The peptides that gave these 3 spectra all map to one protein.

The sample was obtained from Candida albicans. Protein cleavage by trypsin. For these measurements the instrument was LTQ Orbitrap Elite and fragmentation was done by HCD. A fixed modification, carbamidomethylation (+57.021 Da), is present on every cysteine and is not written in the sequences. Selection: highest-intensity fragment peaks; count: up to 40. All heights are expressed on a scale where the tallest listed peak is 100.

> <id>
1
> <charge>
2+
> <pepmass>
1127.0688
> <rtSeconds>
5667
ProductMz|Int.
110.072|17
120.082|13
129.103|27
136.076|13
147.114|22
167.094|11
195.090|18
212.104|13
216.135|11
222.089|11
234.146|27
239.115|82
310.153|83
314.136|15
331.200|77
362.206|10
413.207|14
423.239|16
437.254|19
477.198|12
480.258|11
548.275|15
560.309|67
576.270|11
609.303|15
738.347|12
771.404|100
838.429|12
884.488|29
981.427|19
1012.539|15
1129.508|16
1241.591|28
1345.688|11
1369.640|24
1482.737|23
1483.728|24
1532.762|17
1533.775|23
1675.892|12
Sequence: THALGEEQDFIQLPNPTQSK
Estimated probability: 99%
Not ruled out: none found
Fragment matches: 771.404: y(7), 310.153: b(3), 239.115: b(2), 560.309: y(5), 884.488: y(8), 1241.591: b(11), 234.146: y(2), 129.103: y(1)-H2O, 1369.640: b(12), 1483.728: b(13) isotope, 1482.737: b(13), 147.114: y(1), 981.427: b(9), 110.072: H immonium, 423.239: b(4), 609.303: b(6), 1012.539: y(9), 212.104: internal PN, 120.082: F immonium, 738.347: b(7), 480.258: b(5), 216.135: y(2)-H2O, 362.206: y(3)

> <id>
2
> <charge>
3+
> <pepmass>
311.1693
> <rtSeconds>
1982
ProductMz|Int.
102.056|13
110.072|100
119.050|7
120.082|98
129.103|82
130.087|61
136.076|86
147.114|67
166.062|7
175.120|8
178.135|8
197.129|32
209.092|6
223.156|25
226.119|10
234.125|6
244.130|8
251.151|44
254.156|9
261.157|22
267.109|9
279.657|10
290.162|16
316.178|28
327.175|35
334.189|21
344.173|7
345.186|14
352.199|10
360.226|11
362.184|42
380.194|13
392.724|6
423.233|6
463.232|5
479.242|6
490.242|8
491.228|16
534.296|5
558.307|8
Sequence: ELHELYK
Estimated probability: 90%
Not ruled out: none found
Fragment matches: 110.072: H immonium, 136.076: Y immonium, 129.103: y(1)-H2O, 147.114: y(1), 130.087: y(1)-NH3, 251.151: internal LH, 362.184: b(3)-H2O, 223.156: internal LH-CO, 491.228: b(4)-H2O, 345.186: y(5)²⁺, 380.194: b(3), 102.056: a(1), 352.199: a(3), 267.109: internal HE, 392.724: y(6)-H2O²⁺, 534.296: y(4)-H2O

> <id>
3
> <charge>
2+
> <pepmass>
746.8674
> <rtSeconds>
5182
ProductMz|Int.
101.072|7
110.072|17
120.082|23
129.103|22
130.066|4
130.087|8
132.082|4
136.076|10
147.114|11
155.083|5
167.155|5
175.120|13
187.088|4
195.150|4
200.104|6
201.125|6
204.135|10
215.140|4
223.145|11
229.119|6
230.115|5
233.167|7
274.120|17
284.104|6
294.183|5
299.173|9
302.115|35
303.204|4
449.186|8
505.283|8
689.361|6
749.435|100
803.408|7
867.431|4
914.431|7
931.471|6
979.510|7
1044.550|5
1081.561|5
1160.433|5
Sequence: DWFIQNGGNSAVGK
Estimated probability: 99%
Not ruled out: none found
Fragment matches: 302.115: b(2), 120.082: F immonium, 129.103: y(1)-H2O, 274.120: a(2), 147.114: y(1), 204.135: y(2), 449.186: b(3), 130.087: y(1)-NH3, 101.072: Q immonium, 803.408: y(9), 914.431: y(10)-NH3, 689.361: y(8), 931.471: y(10), 284.104: b(2)-H2O, 1044.550: y(11), 303.204: y(3)

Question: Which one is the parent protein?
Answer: enoyl-[acyl-carrier-protein] reductase (ETR1, A0A1D8PIW1).

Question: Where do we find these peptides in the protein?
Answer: THALGEEQDFIQLPNPTQSK (112-131), DWFIQNGGNSAVGK (169-182), ELHELYK (343-349).

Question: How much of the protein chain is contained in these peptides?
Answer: They cover 41 of 364 residues (11%).